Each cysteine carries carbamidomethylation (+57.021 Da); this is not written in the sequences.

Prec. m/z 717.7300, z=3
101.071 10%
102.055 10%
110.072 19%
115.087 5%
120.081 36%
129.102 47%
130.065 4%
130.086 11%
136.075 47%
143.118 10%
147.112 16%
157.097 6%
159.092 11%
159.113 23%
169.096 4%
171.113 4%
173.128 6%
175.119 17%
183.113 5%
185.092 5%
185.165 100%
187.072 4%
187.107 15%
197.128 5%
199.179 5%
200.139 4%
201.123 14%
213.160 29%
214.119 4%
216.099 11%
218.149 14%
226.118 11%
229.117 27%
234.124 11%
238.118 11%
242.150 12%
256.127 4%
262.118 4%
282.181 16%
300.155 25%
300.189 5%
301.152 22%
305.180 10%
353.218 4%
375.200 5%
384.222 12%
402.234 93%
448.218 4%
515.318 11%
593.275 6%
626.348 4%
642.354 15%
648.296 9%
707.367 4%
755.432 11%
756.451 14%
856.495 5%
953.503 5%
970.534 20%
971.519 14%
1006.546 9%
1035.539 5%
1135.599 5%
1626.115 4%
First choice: LVSVNFIN[Deamidated]KESYLQIPSAK
Match confidence: 55%
Could also be: LVSVN[Deamidated]FINKESYLQIPSAK (35%); LVSVNFINKESYLQIPSAK isolated at M+1 (5%)
Organism: Homo sapiens
Peaks accounted for under the best match:
101.07 → Imm-Q
102.06 → Imm-E
120.08 → Imm-F
129.10 → y1-H2O+
130.09 → y1-NH3+
136.08 → Imm-Y
147.11 → y1+
157.10 → internal PS-CO
159.11 → internal VS-CO
169.10 → internal VS-H2O
185.09 → internal PS
185.17 → a2+
187.11 → internal VS
200.14 → y2-H2O+
201.12 → y2-NH3+
213.16 → b2+
214.12 → internal VN
218.15 → y2+
229.12 → internal IN[Deamidated]
234.12 → internal NF-CO
238.12 → internal PSA-H2O
242.15 → internal LQ
256.13 → internal PSA
262.12 → internal NF
282.18 → b3-H2O+
300.19 → b3+
301.15 → internal SVN
305.18 → y3+
375.20 → internal NFI
384.22 → y4-H2O+
402.23 → y4+
448.22 → internal SVNF
515.32 → y5+
626.35 → y6-NH3+
642.35 → b6-H2O+
755.43 → b7-H2O+
756.45 → y7+
1006.55 → y9+
1135.60 → y10+

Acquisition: The analysed material came from Homo sapiens. Conditions of this sample: material: fibroblast cells; treatment: interleukin 1-beta; extract: nuclear protein fraction; method: data-dependent LC-MS/MS, Q Exactive, label-free. Cleaved with trypsin. Fragmentation: HCD.